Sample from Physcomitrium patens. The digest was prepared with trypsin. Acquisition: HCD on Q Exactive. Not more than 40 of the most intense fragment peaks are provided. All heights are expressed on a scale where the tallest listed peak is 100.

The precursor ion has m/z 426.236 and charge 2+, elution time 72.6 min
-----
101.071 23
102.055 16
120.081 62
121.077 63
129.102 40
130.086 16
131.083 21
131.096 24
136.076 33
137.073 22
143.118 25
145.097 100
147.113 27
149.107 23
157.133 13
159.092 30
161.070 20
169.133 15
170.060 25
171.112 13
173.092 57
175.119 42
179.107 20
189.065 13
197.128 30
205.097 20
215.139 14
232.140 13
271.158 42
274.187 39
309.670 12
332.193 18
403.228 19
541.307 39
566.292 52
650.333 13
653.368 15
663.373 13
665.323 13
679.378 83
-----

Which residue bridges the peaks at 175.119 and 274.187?
The two peaks differ by 99.068; this matches valine (V), residue mass 99.068.

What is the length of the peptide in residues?
Number of residues: 7.

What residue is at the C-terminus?
R, that is, arginine.

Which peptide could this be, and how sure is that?
TALYEVR, very high, 99%

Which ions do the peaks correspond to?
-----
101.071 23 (?)
102.055 16 (imm. E)
120.081 62 (?)
121.077 63 (?)
129.102 40 (?)
130.086 16 (?)
131.083 21 (?)
131.096 24 (?)
136.076 33 (imm. Y)
137.073 22 (?)
143.118 25 (?)
145.097 100 (a(2))
147.113 27 (?)
149.107 23 (?)
157.133 13 (?)
159.092 30 (?)
161.070 20 (?)
169.133 15 (?)
170.060 25 (?)
171.112 13 (?)
173.092 57 (b(2))
175.119 42 (y(1))
179.107 20 (?)
189.065 13 (?)
197.128 30 (?)
205.097 20 (?)
215.139 14 (?)
232.140 13 (?)
271.158 42 (?)
274.187 39 (y(2))
309.670 12 (?)
332.193 18 (?)
403.228 19 (y(3))
541.307 39 (?)
566.292 52 (y(4))
650.333 13 (?)
653.368 15 (?)
663.373 13 (?)
665.323 13 (?)
679.378 83 (y(5))
-----

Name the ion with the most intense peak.
Assignment for m/z 145.097: a(2), i.e. the first 2 residues (TA), charge 1+, minus CO.

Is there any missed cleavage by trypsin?
Count: 0.

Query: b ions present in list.
b2.